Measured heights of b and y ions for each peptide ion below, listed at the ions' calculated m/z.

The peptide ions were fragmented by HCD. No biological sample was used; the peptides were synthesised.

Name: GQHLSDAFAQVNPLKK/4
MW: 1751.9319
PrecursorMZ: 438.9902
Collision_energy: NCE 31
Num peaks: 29
147.11 36 y1
186.09 2 b2
243.18 13 y4 2+
262.13 2 b5 2+
275.21 32 y2
300.20 3 y5 2+
319.65 4 b6 2+
323.15 32 b3
348.88 4 y9 3+
349.73 8 y6 2+
355.17 4 b7 2+
388.29 12 y3
413.76 15 y7 2+
428.70 6 b8 2+
436.23 19 b4
449.28 66 y8 2+
485.34 100 y4
522.81 25 y9 2+
523.26 11 b5
599.39 57 y5
638.29 44 b6
698.46 87 y6
709.33 84 b7
826.51 19 y7
856.39 21 b8
897.55 19 y8
927.43 3 b9
1044.62 2 y9
1055.49 2 b10

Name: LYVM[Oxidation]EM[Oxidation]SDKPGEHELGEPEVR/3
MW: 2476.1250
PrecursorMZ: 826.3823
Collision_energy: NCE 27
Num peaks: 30
175.12 10 y1
274.19 56 y2
277.15 100 b2
376.22 25 b3
500.28 40 y4
523.26 15 b4
533.27 21 y9 2+
626.30 3 y11 2+
629.33 6 y5
652.30 8 b5
674.83 42 y12 2+
686.35 42 y6
738.88 48 y13 2+
775.34 8 b13 2+
796.39 10 y14 2+
799.43 44 y7
839.91 26 y15 2+
896.40 10 b15 2+
913.42 22 y16 2+
928.47 25 y8
977.94 29 y17 2+
989.43 4 b17 2+
1001.40 7 b8
1051.46 22 y18 2+
1065.53 9 y9
1101.00 11 y19 2+
1102.48 14 b19 2+
1129.49 3 b9
1152.01 3 b20 2+
1348.65 15 y12

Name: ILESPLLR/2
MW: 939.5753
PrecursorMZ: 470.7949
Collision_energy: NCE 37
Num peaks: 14
175.12 24 y1
227.18 20 b2
249.67 6 y4 2+
288.20 5 y2
293.19 1 y5 2+
356.22 1 b3
401.29 3 y3
443.25 1 b4
498.34 25 y4
540.30 2 b5
585.37 55 y5
653.39 1 b6
714.41 100 y6
827.50 38 y7

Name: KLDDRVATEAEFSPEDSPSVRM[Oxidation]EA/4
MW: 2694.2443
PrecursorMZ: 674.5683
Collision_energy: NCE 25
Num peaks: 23
403.20 68 y7 2+
446.71 13 y8 2+
488.24 4 b13 3+
514.77 3 b9 2+
522.23 10 y4
550.29 4 b10 2+
563.61 3 b15 3+
601.95 5 b16 3+
614.81 30 b11 2+
617.27 33 y11 2+
621.30 8 y5
630.96 11 b17 3+
688.35 35 b12 2+
708.33 17 y6
731.86 100 b13 2+
805.39 52 y7
826.39 3 b22 3+
844.91 19 b15 2+
892.42 10 y8
902.42 28 b16 2+
945.94 25 b17 2+
1007.45 14 y9
1136.49 4 y10

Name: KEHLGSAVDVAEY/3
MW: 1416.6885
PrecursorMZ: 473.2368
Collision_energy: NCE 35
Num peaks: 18
182.08 100 y1
258.14 5 b2
311.12 1 y2
326.67 1 b6 2+
362.19 5 b7 2+
395.20 4 b3
411.73 7 b8 2+
469.24 64 b9 2+
508.29 4 b4
518.77 15 b10 2+
554.29 5 b11 2+
565.31 3 b5
652.34 3 b6
723.38 5 b7
822.45 4 b8
937.47 21 b9
1036.54 4 b10
1107.58 2 b11

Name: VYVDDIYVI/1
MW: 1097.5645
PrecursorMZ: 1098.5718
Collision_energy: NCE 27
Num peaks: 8
231.17 4 y2
263.14 75 b2
362.21 26 b3
477.23 20 b4
592.26 77 b5
705.35 100 b6
868.41 68 b7
967.48 16 b8

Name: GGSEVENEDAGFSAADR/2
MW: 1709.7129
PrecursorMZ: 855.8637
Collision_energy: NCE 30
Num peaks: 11
175.12 56 y1
331.12 23 b4
432.22 28 y4
519.25 30 y5
723.34 79 y7
794.38 70 y8
909.41 66 y9
1038.45 46 y10
1152.49 64 y11
1281.53 100 y12
1380.60 50 y13

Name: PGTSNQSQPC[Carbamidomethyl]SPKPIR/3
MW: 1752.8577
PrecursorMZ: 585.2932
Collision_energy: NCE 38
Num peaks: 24
155.08 28 b2
175.12 20 y1
256.13 14 b3
288.20 2 y2
305.71 7 y5 2+
343.16 6 b4
349.22 5 y6 2+
385.26 40 y3
429.24 4 y7 2+
457.20 10 b5
477.76 47 y8 2+
513.35 6 y4
610.40 53 y5
649.34 4 y11 2+
672.29 6 b7
697.44 34 y6
706.36 3 y12 2+
749.88 3 y13 2+
800.35 11 b8
828.91 5 y15 2+
857.47 20 y7
954.52 100 y8
1082.58 6 y9
1169.61 12 y10

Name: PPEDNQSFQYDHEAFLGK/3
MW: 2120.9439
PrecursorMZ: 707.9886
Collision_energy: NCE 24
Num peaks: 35
147.11 51 y1
195.11 5 b2
204.13 100 y2
317.22 31 y3
324.16 7 b3
401.22 60 y7 2+
439.18 29 b4
458.73 21 y8 2+
464.29 12 y4
535.32 21 y5
540.26 35 y9 2+
553.23 10 b5
604.29 15 y10 2+
664.37 27 y6
677.82 11 y11 2+
681.28 15 b6
721.34 15 y12 2+
729.80 34 b12 2+
768.32 35 b7
794.32 50 b13 2+
801.43 31 y7
829.84 70 b14 2+
842.39 28 y14 2+
899.91 16 y15 2+
903.37 97 b15 2+
915.38 20 b8
916.45 43 y8
959.92 71 b16 2+
964.43 34 y16 2+
988.43 46 b17 2+
1012.95 100 y17 2+
1043.44 23 b9
1079.52 43 y9
1207.57 17 y10
1321.53 14 b11